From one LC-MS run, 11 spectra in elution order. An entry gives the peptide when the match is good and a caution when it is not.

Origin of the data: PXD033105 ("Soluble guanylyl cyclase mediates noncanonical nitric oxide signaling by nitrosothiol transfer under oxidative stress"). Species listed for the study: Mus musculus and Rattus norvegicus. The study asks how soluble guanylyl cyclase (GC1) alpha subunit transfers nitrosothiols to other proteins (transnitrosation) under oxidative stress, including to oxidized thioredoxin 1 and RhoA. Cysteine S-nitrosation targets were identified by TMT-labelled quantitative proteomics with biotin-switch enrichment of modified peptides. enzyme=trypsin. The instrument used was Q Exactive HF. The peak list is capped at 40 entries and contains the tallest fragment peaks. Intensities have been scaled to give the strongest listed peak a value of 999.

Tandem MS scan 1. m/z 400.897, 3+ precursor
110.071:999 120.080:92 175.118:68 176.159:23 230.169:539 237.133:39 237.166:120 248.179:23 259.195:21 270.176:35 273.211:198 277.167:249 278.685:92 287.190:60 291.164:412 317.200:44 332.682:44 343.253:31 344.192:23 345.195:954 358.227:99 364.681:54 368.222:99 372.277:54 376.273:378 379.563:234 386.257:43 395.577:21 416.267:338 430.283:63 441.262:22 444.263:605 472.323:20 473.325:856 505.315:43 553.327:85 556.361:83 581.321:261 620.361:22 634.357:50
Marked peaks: no ion series assigned
Best match: none found

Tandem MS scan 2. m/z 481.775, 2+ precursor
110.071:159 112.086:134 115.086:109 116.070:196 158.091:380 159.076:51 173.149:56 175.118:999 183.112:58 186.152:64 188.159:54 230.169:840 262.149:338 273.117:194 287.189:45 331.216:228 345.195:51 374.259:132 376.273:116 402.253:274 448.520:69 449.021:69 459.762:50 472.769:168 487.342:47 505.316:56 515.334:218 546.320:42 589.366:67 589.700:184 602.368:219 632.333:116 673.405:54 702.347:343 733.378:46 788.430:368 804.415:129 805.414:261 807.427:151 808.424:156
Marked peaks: 112.086 [imm R-NH3] | 158.091 [y1-NH3] | 159.076 [SA internal] | 175.118 [y1] | 230.169 [cleaved tag] | 273.117 [y2-NH3] | 331.216 [b1] | 374.259 [a2] | 402.253 [b2] | 472.769 [prec-H2O 2+] | 487.342 [a3] | 515.334 [b3] | 602.368 [b4] | 632.333 [y6] | 673.405 [b5] | 788.430 [b6]
Best match: (tmt)-TALSADR (confidence 75%)

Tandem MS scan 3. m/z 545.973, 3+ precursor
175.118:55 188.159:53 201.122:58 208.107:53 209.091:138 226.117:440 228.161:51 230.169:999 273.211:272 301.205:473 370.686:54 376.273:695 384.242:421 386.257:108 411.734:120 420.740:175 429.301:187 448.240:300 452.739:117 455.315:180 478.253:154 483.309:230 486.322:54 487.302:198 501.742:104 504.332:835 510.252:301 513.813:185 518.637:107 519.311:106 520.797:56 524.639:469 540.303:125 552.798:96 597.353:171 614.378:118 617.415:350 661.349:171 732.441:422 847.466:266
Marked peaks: no ion series assigned
Best match: not identified

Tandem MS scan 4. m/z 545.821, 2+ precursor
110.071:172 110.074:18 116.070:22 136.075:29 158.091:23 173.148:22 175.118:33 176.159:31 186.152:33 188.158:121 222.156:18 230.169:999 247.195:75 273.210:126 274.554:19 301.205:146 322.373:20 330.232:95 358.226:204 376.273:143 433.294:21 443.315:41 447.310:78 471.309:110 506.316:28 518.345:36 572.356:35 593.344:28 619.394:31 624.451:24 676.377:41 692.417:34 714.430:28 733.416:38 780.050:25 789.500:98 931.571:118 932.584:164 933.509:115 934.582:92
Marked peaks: 158.091 [y1-NH3] | 175.118 [y1] | 230.169 [cleaved tag] | 330.232 [a1] | 358.226 [b1] | 443.315 [a2] | 471.309 [b2] | 572.356 [b3]
Best match: (tmt)-QITGMRR (confidence 55%)

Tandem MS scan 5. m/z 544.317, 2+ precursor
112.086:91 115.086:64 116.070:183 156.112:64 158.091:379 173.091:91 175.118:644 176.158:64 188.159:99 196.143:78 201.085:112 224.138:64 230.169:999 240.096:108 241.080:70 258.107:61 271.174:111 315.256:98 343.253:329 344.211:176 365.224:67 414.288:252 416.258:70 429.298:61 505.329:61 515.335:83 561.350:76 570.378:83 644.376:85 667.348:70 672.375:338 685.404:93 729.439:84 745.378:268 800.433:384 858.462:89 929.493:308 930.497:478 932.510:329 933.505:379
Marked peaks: 112.086 [imm R-NH3] | 158.091 [y1-NH3] | 175.118 [y1] | 230.169 [cleaved tag] | 271.174 [y2-NH3] | 315.256 [a1] | 343.253 [b1] | 414.288 [b2] | 416.258 [y3] | 515.335 [a3] | 644.376 [a4] | 672.375 [b4] | 745.378 [y6] | 800.433 [b5]
Best match: (tmt)-LAEEQLR (confidence 50%)

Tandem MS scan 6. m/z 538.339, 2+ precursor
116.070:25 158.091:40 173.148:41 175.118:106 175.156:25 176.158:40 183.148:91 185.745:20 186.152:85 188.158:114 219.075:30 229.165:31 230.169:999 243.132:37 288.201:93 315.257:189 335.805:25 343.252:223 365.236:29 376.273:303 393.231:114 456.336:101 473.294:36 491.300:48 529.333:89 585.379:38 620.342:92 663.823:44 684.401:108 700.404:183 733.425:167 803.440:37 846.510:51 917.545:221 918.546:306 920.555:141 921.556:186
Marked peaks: no ion series assigned
Best match: unknown

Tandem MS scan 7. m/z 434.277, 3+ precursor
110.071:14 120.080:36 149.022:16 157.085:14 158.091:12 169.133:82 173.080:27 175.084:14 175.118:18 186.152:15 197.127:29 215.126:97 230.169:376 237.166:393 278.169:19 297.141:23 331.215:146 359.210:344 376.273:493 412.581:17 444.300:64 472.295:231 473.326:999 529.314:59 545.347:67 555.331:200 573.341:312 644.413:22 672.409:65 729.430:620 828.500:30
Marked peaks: no ion series assigned
Best match: no peptide assigned

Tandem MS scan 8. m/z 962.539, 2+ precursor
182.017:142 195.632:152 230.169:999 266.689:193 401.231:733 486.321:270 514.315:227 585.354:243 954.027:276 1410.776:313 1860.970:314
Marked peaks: 230.169 [cleaved tag] | 401.231 [b2] | 486.321 [a3] | 514.315 [b3] | 585.354 [b4] | 954.027 [prec-NH3 2+] | 1410.776 [y12]
Best match: (tmt)-GNLAYATSTGGIVNK(tmt) (confidence 50%)

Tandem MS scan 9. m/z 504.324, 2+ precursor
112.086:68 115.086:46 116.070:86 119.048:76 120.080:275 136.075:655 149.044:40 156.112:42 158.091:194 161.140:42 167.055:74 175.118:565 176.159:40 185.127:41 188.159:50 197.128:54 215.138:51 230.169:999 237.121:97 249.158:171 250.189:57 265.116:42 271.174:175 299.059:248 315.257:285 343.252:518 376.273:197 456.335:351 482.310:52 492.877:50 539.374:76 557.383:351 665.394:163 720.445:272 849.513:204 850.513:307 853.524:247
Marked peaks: no ion series assigned
Best match: none found

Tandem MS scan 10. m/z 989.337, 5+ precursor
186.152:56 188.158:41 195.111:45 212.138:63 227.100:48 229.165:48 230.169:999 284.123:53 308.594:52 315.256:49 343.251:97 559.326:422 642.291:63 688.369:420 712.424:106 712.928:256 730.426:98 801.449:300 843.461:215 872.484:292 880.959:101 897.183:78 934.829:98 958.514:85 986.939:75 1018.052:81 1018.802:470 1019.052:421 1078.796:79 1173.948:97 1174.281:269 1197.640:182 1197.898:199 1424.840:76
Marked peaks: 230.169 [cleaved tag] | 284.123 [PEG internal] | 315.256 [a1] | 343.251 [b1] | 559.326 [b3] | 688.369 [b4] | 712.424 [b9 2+] | 730.426 [y4] | 801.449 [b5] | 872.484 [b6] | 897.183 [b21 3+] | 1173.948 [y27 3+] | 1174.281 [y27 3+ 13C]
Best match: (tmt)-LTDELAPPK(tmt)PPLPEGEVPPPRPPPPEEK(tmt)DEEFPEQK(tmt) (confidence 60%)

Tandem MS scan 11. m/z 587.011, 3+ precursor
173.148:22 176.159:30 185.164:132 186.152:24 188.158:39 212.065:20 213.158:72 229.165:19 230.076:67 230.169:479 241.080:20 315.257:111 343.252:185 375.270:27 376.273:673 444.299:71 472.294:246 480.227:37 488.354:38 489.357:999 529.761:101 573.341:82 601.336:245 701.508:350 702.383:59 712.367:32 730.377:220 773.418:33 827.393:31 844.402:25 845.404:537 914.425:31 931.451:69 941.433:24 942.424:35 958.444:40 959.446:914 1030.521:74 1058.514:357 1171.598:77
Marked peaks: no ion series assigned
Best match: unknown